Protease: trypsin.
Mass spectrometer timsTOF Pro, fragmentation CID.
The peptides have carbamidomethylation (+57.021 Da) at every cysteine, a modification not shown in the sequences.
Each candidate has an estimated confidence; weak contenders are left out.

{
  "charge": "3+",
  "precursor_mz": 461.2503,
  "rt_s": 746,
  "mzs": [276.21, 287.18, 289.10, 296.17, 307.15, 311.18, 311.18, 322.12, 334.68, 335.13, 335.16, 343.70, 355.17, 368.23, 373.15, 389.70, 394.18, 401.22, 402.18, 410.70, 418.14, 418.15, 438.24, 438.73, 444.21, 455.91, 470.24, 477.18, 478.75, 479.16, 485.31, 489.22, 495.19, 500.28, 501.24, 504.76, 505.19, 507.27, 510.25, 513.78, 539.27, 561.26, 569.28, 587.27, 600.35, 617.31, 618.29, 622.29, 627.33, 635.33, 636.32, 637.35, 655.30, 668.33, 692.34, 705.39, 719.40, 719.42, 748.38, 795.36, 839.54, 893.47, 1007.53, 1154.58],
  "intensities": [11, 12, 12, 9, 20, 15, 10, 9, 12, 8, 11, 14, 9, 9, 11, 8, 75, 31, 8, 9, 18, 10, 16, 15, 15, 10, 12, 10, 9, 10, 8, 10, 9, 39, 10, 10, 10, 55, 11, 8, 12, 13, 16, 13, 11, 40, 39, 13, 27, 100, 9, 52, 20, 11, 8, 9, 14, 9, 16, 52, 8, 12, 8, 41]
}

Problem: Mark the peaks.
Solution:
  401.22 y_3
  438.24 y_7-18(2+)
  438.73 y_7-17(2+)
  500.28 y_4
  569.28 y_9-17(2+)
  627.33 y_10(2+)
  637.35 y_5
  748.38 y_6-17
  893.47 y_7
  1007.53 y_8
  1154.58 y_9

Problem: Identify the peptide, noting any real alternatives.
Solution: {"KVFNQQHVEPR": "secure"}

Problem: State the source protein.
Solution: Metal ion-binding protein (At3g62010, F4IX22), residues 767 to 777; it is shared, with other genes numbering 1.

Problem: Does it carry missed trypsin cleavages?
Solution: 1 missed, following K1.

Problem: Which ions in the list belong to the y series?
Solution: y3, y4, y5, y7, y8, y9 and y10.